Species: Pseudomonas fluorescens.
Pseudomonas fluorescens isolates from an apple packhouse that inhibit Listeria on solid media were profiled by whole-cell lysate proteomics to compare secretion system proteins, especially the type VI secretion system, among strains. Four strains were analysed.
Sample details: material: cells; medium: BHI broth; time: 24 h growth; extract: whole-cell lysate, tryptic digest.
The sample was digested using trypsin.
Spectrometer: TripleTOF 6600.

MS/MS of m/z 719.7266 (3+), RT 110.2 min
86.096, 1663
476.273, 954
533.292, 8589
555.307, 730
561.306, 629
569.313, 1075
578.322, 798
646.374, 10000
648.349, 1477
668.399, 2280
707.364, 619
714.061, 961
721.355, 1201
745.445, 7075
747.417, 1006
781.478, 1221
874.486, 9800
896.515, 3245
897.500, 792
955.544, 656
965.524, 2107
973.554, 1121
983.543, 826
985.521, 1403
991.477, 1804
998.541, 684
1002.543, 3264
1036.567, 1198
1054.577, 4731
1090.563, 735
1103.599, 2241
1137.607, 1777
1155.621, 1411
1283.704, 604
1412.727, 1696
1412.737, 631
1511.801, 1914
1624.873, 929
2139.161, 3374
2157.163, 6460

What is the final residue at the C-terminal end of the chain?
The residue is lysine (K).

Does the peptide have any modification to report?
No, none to report.

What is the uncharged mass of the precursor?
Mass (neutral) 2156.158 Da, computed as (m/z − 1.00728) × 3.

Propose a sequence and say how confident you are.
VPVGTTIIDSATQEVIGDLTK
Assignment confidence: 0.98
Alternative assignments: -

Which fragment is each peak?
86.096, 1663 [L/I immonium]
476.273, 954 [y4]
533.292, 8589 [y5]
555.307, 730 [b6]
561.306, 629 [n/a]
569.313, 1075 [n/a]
578.322, 798 [n/a]
646.374, 10000 [y6]
648.349, 1477 [n/a]
668.399, 2280 [b7]
707.364, 619 [n/a]
714.061, 961 [prec-NH3+++]
721.355, 1201 [n/a]
745.445, 7075 [y7]
747.417, 1006 [n/a]
781.478, 1221 [b8]
874.486, 9800 [y8]
896.515, 3245 [b9]
897.500, 792 [n/a]
955.544, 656 [a10]
965.524, 2107 [b10-H2O]
973.554, 1121 [n/a]
983.543, 826 [b10]
985.521, 1403 [y9-NH3]
991.477, 1804 [n/a]
998.541, 684 [n/a]
1002.543, 3264 [y9]
1036.567, 1198 [b11-H2O]
1054.577, 4731 [b11]
1090.563, 735 [n/a]
1103.599, 2241 [y10]
1137.607, 1777 [b12-H2O]
1155.621, 1411 [b12]
1283.704, 604 [b13]
1412.727, 1696 [b14]
1412.737, 631 [n/a]
1511.801, 1914 [b15]
1624.873, 929 [b16]
2139.161, 3374 [n/a]
2157.163, 6460 [prec]

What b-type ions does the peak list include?
b6, b7, b8, b9, b10, b11, b12, b13, b14, b15 and b16.

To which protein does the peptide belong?
GTPase Obg (cgtA, A0A5E6W6K8), residues 90 to 110 (not unique: other genes encoding it, 2).

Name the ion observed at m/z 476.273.
m/z 476.273 is labelled y4, which refers to the last 4 residues (DLTK), charge 1+.